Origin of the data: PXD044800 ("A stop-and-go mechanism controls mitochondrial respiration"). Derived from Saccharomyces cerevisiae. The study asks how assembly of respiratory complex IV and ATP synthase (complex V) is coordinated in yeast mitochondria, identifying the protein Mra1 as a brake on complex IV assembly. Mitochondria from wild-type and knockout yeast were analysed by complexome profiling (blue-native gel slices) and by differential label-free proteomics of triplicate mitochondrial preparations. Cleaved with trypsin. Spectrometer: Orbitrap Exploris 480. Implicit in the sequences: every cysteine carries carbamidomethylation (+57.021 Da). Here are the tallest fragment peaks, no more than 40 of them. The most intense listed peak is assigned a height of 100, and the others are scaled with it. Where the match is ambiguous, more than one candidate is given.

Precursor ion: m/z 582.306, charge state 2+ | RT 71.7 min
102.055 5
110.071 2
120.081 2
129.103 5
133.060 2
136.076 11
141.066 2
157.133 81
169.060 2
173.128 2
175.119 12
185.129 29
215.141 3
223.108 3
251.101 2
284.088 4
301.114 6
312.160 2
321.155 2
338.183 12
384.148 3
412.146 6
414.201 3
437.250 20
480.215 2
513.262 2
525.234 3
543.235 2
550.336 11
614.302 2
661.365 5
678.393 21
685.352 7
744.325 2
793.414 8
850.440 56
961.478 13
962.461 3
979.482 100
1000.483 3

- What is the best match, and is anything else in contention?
  AIEGDQIVYR
How sure: 0.99

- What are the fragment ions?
  y1+ 175.119
y2+ 338.183
y3+ 437.250
y4+ 550.336
y5+ 678.393
y6+ 793.414
y7+ 850.440
y8+ 979.482
b2+ 185.129
y2-NH3+ 321.155
y5-NH3+ 661.365
y8-H2O+ 961.478
y8-NH3+ 962.461
a2+ 157.133
internal GDQ 301.114
internal GDQI 414.201
immonium E 102.055
immonium Y 136.076

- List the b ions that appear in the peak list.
  b2.

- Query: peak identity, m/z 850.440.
  The identity of the m/z 850.440 peak is y7+: the last 7 residues (GDQIVYR), charge 1+.

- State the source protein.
  Dihydrolipoyllysine-residue succinyltransferase component of 2-oxoglutarate dehydrogenase complex, mitochondrial (KGD2, P19262), residues 314 to 323.

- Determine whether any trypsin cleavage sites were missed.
  Count: 0.